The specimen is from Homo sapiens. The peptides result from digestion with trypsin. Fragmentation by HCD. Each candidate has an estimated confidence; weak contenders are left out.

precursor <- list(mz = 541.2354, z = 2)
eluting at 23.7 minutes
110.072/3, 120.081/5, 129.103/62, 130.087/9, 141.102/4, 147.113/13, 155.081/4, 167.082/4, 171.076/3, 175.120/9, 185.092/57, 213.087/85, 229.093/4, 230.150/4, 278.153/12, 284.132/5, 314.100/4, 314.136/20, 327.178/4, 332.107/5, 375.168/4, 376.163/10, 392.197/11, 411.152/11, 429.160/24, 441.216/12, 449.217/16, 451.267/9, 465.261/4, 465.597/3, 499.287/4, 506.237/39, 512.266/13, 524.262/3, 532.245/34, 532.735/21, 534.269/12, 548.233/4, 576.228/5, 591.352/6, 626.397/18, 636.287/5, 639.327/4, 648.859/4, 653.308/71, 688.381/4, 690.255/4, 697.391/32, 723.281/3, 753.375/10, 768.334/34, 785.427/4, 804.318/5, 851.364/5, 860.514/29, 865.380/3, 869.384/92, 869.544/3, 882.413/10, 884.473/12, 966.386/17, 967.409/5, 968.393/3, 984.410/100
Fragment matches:
147.11	y_1
278.15	y_2
392.20	y_3
449.22	y_4
506.24	y_5
653.31	y_6
768.33	y_7
869.38	y_8
984.41	y_9
213.09	b_2
314.14	b_3
429.16	b_4
576.23	b_5
804.32	b_8
129.10	y_1-H2O
130.09	y_1-NH3
375.17	y_3-NH3
636.29	y_6-NH3
376.16	y_7-NH3++
851.36	y_8-H2O
411.15	b_4-H2O
185.09	a_2
548.23	a_5
229.09	int(GGN)
314.10	int(DTD-H2O)
332.11	int(DTD)
120.08	Imm-F
Proposed peptides:
1. PDTDFGGNMK [firm, 99%]
Mods: none
Formula: C45H68N12O17S
Precursor mass error: +1.5 ppm
Intensity explained: 69%
Bonds covered: 9 of 9
Organism: Homo sapiens
Precursor neutral mass: 1080.456 Da